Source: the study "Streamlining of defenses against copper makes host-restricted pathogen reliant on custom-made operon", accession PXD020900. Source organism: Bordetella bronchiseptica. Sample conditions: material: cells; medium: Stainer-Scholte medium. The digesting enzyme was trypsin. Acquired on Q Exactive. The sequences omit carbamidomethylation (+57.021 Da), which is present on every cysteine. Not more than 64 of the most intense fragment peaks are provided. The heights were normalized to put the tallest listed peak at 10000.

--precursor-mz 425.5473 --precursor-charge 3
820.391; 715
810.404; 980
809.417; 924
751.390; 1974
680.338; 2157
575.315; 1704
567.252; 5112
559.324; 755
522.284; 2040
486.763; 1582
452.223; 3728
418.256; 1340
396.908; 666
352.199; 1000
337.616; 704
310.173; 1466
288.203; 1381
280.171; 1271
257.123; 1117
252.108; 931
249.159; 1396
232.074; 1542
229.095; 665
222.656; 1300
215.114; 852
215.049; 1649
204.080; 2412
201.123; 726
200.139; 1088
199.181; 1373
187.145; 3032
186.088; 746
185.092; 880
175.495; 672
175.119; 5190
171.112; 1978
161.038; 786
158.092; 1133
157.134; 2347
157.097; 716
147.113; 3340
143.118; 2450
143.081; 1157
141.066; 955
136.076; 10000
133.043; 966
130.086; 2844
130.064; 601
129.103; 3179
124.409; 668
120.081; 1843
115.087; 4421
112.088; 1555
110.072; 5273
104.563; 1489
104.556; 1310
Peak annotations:
mz,ion
175.119,y1
222.656,y3(2+)
559.324,y4
280.171,y4(2+)
486.763,y8(2+)
522.284,y9(2+)
232.074,b2
158.092,y1-NH3
204.080,a2
112.088,immonium R-NH3
133.043,immonium C(cam)
Rank 1: ACAANLDDLRR
How sure: secure
Modifications: only the fixed ones
Chemical formula: C50H87N19O18S
Matched intensity: 19%
Source protein: ATP-dependent Clp protease ATP-binding subunit ClpA (clpA, A0ABR4RFD2)
Location: 56-66
Organism: Bordetella bronchiseptica
Neutral mass: 1273.620 Da
Order not shown by the fragments: A1-C2, A4-D7, L9-R10